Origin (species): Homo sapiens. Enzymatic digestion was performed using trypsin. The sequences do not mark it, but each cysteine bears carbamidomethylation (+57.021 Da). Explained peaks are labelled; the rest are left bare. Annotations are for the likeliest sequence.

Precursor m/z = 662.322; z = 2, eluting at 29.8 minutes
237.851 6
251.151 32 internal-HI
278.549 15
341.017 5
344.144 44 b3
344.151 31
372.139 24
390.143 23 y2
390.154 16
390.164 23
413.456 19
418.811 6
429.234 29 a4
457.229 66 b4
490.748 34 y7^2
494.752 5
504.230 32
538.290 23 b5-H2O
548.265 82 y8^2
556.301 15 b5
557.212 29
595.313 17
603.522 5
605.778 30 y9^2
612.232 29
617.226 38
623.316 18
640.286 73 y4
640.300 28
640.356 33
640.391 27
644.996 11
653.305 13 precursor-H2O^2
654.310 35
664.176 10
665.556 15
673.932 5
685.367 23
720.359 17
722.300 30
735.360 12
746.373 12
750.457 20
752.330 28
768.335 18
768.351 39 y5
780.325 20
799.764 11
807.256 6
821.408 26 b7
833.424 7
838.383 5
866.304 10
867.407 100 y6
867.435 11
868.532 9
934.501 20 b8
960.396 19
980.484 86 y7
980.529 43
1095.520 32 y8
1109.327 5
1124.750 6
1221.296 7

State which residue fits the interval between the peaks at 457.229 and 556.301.
The residue mass of valine (V) is 99.068, which matches the gap of 99.072.

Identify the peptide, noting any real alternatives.
LDDIVQHIY(ph)K (prob. 99%)